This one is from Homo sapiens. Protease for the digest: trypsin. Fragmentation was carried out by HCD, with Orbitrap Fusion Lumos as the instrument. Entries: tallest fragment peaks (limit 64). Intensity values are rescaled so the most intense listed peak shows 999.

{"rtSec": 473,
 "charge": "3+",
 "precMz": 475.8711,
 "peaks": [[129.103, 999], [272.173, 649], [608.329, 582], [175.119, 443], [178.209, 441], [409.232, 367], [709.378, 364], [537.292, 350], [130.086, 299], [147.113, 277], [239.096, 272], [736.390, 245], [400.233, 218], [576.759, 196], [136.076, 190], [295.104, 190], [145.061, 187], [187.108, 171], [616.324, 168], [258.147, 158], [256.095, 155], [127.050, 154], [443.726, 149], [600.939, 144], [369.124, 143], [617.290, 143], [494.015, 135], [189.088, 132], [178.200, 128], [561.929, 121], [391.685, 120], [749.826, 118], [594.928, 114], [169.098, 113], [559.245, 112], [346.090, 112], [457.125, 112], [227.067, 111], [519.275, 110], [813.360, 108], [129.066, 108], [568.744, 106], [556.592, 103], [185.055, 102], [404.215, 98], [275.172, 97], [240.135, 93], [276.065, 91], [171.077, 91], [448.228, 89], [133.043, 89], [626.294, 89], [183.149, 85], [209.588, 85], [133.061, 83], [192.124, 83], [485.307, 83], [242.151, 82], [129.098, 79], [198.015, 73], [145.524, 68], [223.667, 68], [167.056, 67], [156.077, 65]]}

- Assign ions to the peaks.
  m/z 175.119: y(1) +R
m/z 272.173: y(2) +P
m/z 409.232: y(3) +H
m/z 537.292: y(4) +Q
m/z 608.329: y(5) +A
m/z 736.390: y(6) +Q
m/z 404.215: y(7)²⁺ +A
m/z 576.759: y(10)²⁺ +DDD
m/z 145.061: b(2) +GS
m/z 127.050: b(2)-H2O
m/z 256.095: b(3)-H2O
m/z 346.090: DDD internal

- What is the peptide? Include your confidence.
  GSEDDDAQAQHPR, 99%